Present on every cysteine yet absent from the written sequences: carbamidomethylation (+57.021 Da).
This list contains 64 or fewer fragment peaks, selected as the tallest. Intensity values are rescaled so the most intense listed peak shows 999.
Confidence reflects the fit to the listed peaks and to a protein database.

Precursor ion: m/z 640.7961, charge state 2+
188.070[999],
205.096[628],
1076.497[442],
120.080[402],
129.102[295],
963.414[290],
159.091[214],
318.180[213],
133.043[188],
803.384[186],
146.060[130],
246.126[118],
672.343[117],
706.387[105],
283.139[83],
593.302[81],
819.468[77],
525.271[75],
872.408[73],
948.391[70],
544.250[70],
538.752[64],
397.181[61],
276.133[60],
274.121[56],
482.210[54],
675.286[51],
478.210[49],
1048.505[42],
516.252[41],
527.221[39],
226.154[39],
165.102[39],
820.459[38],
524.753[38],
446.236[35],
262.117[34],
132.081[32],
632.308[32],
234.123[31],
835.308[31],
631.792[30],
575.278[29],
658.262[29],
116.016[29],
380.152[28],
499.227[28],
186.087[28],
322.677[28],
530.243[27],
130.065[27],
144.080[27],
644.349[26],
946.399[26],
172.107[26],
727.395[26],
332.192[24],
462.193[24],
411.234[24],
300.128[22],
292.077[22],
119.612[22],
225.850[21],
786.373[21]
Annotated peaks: y1 at 205.10; y2 at 318.18; y3 at 478.21; b2 at 226.15; b4 at 411.23; b5 at 525.27; b6 at 672.34; b7 at 803.38; b8 at 963.41; b8²⁺ at 482.21; b9 at 1076.50; b9²⁺ at 538.75; b9-NH3²⁺ at 530.24; a6 at 644.35; a9 at 1048.51; precursor-H2O²⁺ at 631.79; internal GQ at 186.09; internal NF-CO at 234.12; internal CL-CO at 246.13; internal NF at 262.12; internal CL at 274.12; internal PGQ at 283.14; internal MC at 292.08; internal GQN at 300.13; internal PGQN at 397.18; internal PGQNF at 544.25; internal PGQNFM at 675.29; Imm-F at 120.08; Imm-C(cam) at 133.04; Imm-W at 159.09
Proposed peptides:
1) KPGQNFMCLW 99%
PTMs: only the fixed ones
Calculated monoisotopic mass: 1279.5842 Da
Precursor mass error: -5.1 ppm
Intensity explained: 58%
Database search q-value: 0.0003
Protein: AT-rich interactive domain-containing protein 2 (ARID2, Q68CP9)
Specificity: one end was not made by the enzyme
Order not shown by the fragments: K1-P2, G3-Q4

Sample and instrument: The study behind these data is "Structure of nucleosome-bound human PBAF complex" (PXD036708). The biological source of the sample is Homo sapiens. Sample details: strain: Expi293F; material: purified recombinant PBAF complex bound to acetylated nucleosome; treatment: DSS cross-linking with ADP-BeF3. Proteins were subjected to digestion with trypsin. Precursors were fragmented using HCD; instrument: Q Exactive.